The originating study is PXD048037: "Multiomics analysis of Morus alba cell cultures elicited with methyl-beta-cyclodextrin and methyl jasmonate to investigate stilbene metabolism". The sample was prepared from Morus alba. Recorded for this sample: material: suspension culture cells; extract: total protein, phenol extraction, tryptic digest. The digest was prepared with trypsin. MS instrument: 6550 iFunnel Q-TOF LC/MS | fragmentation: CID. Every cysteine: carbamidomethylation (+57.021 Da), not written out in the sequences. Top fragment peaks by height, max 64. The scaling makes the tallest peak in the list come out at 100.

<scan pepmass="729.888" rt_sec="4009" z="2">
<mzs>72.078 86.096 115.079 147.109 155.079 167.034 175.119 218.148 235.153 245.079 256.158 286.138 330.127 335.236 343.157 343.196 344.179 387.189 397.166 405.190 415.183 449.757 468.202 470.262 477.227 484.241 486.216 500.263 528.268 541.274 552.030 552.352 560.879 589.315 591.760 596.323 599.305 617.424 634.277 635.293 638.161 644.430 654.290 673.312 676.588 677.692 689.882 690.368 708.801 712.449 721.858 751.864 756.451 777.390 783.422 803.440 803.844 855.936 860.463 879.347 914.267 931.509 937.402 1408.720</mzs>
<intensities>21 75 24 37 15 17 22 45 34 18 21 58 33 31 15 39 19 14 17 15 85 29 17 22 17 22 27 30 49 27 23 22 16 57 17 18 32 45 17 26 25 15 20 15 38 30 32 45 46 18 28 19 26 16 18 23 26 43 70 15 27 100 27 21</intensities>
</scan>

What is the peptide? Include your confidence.
IGDEIAGLTLEEAK - 0.99

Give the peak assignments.
imm(L/I) at 86.096, y2 at 218.148, b3 at 286.138, internal-EEA at 330.127, internal-AGLT at 343.196, internal-TLE at 344.179, a4 at 387.189, b4-H2O at 397.166, b4 at 415.183, b5 at 528.268, y5 at 589.315, b6 at 599.305, y6 at 690.368, y7 at 803.440, y8 at 860.463, y9 at 931.509

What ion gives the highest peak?
Peak m/z 931.509 -> y9: the last 9 residues (AGLTLEEAK), charge 1+.

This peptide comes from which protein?
50S ribosomal protein L12-1 (L484_020519, W9SPV7, Morus notabilis), residues 69 to 82.